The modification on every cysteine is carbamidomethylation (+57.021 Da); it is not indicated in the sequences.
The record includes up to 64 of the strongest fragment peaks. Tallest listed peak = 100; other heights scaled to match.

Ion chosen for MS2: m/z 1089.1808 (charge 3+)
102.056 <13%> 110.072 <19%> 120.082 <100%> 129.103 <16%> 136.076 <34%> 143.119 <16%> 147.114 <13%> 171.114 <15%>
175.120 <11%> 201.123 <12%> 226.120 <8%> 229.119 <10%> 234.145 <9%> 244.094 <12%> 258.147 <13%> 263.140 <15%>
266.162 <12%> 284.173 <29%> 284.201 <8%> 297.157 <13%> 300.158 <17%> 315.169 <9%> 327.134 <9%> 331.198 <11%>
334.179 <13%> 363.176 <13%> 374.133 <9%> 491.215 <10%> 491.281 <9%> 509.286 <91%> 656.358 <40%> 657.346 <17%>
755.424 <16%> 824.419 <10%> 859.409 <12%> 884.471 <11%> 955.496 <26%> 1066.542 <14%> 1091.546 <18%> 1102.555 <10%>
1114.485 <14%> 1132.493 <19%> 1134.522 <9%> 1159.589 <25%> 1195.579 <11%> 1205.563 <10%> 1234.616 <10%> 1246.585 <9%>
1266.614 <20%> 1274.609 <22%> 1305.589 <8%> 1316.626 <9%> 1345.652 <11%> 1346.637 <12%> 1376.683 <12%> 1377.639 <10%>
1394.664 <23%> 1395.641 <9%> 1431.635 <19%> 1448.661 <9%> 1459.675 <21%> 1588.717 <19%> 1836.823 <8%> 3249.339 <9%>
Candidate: LGLSGGGDMAGSEIADFVENADGFAEVFPQHK (confident, 99%)
Modified residues: none; Formula: C143H213N37O49S; Intensity explained: 65%; Protein: P-type H(+)-exporting transporter (FOB64_000694, A0A8H6C633); Residues: 564-595
Labelled peaks:
| m/z | ion |
|---|---|
| 102.056 | imm(E) |
| 110.072 | imm(H) |
| 120.082 | imm(F) |
| 129.103 | y1-H2O |
| 143.119 | a2 |
| 147.114 | y1 |
| 171.114 | b2 |
| 201.123 | int. LS |
| 226.120 | int. PQ |
| 229.119 | int. VE |
| 244.094 | int. EN |
| 258.147 | int. GLS |
| 266.162 | y2-H2O |
| 284.173 | y2 |
| 284.201 | b3 |
| 300.158 | int. IAD |
| 315.169 | int. GLSG |
| 491.215 | int. DFVE |
| 509.286 | y4 |
| 656.358 | y5 |
| 755.424 | y6 |
| 859.409 | b10 |
| 884.471 | y7 |
| 955.496 | y8 |
| 1102.555 | y9 |
| 1114.485 | b13-H2O |
| 1132.493 | b13 |
| 1159.589 | y10 |
| 1274.609 | y11 |
| 1316.626 | b15 |
| 1345.652 | y12 |
| 1431.635 | b16 |
| 1459.675 | y13 |
| 1588.717 | y14 |

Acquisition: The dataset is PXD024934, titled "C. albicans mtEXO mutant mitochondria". Sample: Candida albicans. Experimental condition: material: isolated mitochondria; extract: FASP trypsin digest. The enzyme used for digestion was trypsin. Instrument: LTQ Orbitrap Elite (fragmentation by HCD).